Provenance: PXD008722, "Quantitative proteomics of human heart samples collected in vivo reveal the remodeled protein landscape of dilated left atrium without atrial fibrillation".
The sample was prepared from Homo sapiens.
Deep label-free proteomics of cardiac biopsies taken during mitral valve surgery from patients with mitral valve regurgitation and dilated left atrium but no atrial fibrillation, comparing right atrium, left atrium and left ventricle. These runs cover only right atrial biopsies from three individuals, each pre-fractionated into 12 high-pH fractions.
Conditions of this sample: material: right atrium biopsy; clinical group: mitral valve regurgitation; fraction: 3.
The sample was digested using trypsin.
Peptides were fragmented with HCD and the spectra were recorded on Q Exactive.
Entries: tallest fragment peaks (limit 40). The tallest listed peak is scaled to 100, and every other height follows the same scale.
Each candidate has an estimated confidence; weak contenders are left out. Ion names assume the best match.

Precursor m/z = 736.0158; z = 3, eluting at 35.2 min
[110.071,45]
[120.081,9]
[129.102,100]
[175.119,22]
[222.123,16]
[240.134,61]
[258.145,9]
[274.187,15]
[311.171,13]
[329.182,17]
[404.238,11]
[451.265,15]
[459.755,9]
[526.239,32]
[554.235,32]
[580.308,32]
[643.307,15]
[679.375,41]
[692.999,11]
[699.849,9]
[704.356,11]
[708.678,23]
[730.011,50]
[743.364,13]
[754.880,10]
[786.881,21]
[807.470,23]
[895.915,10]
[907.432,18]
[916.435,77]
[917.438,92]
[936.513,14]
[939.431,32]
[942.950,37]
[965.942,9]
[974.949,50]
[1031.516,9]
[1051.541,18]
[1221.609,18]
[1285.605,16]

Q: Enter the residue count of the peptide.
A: Residues: 18.

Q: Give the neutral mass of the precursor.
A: Using (m/z − 1.00728) × 3, the mass is 2205.026 Da.

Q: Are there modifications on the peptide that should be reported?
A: Yes (dioxidation on W5 and oxidation on M10).

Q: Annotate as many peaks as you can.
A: y1+ 175.119 | y3+ 451.265 | y4+ 580.308 | y5+ 679.375 | y6+ 807.470 | y6++ 404.238 | y7+ 936.513 | y8+ 1051.541 | y10+ 1285.605 | y10++ 643.307 | y11++ 699.849 | y12++ 743.364 | y13++ 786.881 | y14++ 895.915 | y15++ 939.431 | y16++ 974.949 | y17+++ 692.999 | b2+ 258.145 | b3+ 329.182 | y7-H2O++ 459.755 | y10-CH4SO+ 1221.609 | y13-CH4SO++ 754.880 | y15-CH4SO++ 907.432 | y16-CH4SO++ 942.950 | y16-H2O++ 965.942 | b2-H2O+ 240.134 | b3-H2O+ 311.171 | precursor-H2O+++ 730.011

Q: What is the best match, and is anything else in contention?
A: EKASW[+31.9898]SSLSM[+15.9949]DEKVELYR (90%)